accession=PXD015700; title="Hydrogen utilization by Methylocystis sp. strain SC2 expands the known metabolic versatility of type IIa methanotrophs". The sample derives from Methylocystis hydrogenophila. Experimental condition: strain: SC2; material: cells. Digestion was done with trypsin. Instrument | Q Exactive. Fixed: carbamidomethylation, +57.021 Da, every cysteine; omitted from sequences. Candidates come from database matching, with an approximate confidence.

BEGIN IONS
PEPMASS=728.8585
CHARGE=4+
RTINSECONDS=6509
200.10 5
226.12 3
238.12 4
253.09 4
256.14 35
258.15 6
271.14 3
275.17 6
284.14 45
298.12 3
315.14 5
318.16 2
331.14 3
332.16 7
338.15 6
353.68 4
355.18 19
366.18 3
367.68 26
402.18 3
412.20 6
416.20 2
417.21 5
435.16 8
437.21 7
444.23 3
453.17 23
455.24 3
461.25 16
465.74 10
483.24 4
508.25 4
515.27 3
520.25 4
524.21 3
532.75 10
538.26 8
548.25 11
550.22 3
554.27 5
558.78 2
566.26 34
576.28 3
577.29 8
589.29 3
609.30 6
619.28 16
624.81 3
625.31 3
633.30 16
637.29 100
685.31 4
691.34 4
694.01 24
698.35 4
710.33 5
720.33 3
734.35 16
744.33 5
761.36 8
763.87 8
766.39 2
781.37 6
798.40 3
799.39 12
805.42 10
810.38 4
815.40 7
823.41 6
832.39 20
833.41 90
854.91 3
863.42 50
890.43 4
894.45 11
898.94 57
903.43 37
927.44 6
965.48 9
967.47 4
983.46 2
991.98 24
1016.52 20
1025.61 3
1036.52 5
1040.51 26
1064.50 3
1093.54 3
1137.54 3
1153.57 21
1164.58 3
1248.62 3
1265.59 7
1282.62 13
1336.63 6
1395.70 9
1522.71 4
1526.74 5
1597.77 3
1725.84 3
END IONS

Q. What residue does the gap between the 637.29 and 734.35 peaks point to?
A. A gap of 97.06 fits proline (P), residue mass 97.05.

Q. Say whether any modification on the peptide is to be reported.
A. No, none.

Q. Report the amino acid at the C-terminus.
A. K = lysine.

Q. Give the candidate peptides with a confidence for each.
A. EAHDIAPVPWAGAAMLEHLAAQGDWQK - 99%

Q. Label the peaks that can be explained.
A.
ion	m/z
AQ internal	200.10
HD internal	253.09
PW-CO internal	256.14
y2-NH3+	258.15
AAQ internal	271.14
y2+	275.17
PW internal	284.14
WQ internal	315.14
GAAM internal	331.14
b3+	338.15
PWA internal	355.18
HDI internal	366.18
b7++	367.68
PWAG internal	412.20
b8++	417.21
b4-H2O+	435.16
AHDI internal	437.21
y3-NH3+	444.23
b4+	453.17
y3+	461.25
b9++	465.74
PWAGA internal	483.24
a5+	538.26
b5-H2O+	548.25
PWAGAA internal	554.27
b10++	558.78
b5+	566.26
y4+	576.28
y10++	577.29
a6+	609.30
b6-H2O+	619.28
y5+	633.30
b6+	637.29
y19+++	694.01
y12++	698.35
b7+	734.35
y6-NH3+	744.33
y6+	761.36
y13++	763.87
y14++	799.39
a8+	805.42
b8-H2O+	815.40
y7+	832.39
b8+	833.41
y16-NH3++	854.91
y16++	863.42
y17-NH3++	890.43
y17++	898.94
y8+	903.43
y18-NH3++	983.46
y18++	991.98
y9+	1016.52
y19++	1040.51
y10+	1153.57
y11-NH3+	1265.59
y11+	1282.62
y12+	1395.70
y13+	1526.74
y14+	1597.77
y16+	1725.84

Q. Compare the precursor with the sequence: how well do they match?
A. The m/z calculates to 728.8592, so the error is -0.9 ppm.